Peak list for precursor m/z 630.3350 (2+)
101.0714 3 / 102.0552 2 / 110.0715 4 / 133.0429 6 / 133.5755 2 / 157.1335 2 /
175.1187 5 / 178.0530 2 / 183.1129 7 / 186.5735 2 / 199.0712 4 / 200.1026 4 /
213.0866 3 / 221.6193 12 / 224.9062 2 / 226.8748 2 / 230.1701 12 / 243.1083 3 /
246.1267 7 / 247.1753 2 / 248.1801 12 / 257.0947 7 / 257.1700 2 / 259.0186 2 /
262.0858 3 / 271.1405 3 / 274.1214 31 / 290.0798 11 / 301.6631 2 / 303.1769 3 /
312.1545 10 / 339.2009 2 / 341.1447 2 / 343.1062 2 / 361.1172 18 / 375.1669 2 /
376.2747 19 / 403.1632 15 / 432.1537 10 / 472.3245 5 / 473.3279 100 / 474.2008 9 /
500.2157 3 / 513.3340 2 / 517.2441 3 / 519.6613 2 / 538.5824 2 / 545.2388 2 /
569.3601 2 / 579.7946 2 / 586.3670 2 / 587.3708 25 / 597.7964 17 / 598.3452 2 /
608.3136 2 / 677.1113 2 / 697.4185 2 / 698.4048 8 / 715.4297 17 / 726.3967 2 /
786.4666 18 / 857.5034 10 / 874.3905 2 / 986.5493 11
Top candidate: LC[+57.0215]EAAQNPK[+229.1629]
ID confidence: confident
Close rivals: -
Mods: carbamidomethylation on C2 and a TMT 6/10/11-plex tag on K9 | Molecular formula: C50[13C]4H91N14[15N]O17S | Calculated mass: 1258.6543 Da | Explained intensity: 73% | Cleavages seen: 7 of 8 | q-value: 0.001 | Organism: Oceanidesulfovibrio marinus
Annotated peaks:
101.0714 3 "immonium Q" / 102.0552 2 "immonium E" / 110.0715 4 "none" / 133.0429 6 "immonium C(cam)" / 133.5755 2 "none" / 157.1335 2 "none" /
175.1187 5 "none" / 178.0530 2 "none" / 183.1129 7 "none" / 186.5735 2 "none" / 199.0712 4 "none" / 200.1026 4 "internal AQ" /
213.0866 3 "none" / 221.6193 12 "none" / 224.9062 2 "none" / 226.8748 2 "none" / 230.1701 12 "whole tag" / 243.1083 3 "internal QN" /
246.1267 7 "a2" / 247.1753 2 "none" / 248.1801 12 "none" / 257.0947 7 "none" / 257.1700 2 "none" / 259.0186 2 "none" /
262.0858 3 "internal C[+57.0215]E-28" / 271.1405 3 "internal AAQ" / 274.1214 31 "b2" / 290.0798 11 "internal C[+57.0215]E" / 301.6631 2 "none" / 303.1769 3 "none" /
312.1545 10 "none" / 339.2009 2 "none" / 341.1447 2 "none" / 343.1062 2 "internal C[+57.0215]EA-18" / 361.1172 18 "internal C[+57.0215]EA" / 375.1669 2 "a3" /
376.2747 19 "y1" / 403.1632 15 "b3" / 432.1537 10 "internal C[+57.0215]EAA" / 472.3245 5 "none" / 473.3279 100 "y2" / 474.2008 9 "b4" /
500.2157 3 "none" / 513.3340 2 "none" / 517.2441 3 "a5" / 519.6613 2 "none" / 538.5824 2 "none" / 545.2388 2 "b5" /
569.3601 2 "y3-18" / 579.7946 2 "none" / 586.3670 2 "none" / 587.3708 25 "y3" / 597.7964 17 "none" / 598.3452 2 "none" /
608.3136 2 "none" / 677.1113 2 "none" / 697.4185 2 "y4-18" / 698.4048 8 "y4-17" / 715.4297 17 "y4" / 726.3967 2 "none" /
786.4666 18 "y5" / 857.5034 10 "y6" / 874.3905 2 "none" / 986.5493 11 "y7"

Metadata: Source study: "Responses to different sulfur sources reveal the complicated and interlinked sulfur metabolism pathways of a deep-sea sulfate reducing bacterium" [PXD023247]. The sample material stems from Oceanidesulfovibrio marinus. Recorded for this sample: run type: fraction series; strain: CS1; material: cells. The digestion used trypsin. Setup: Q Exactive Plus, HCD.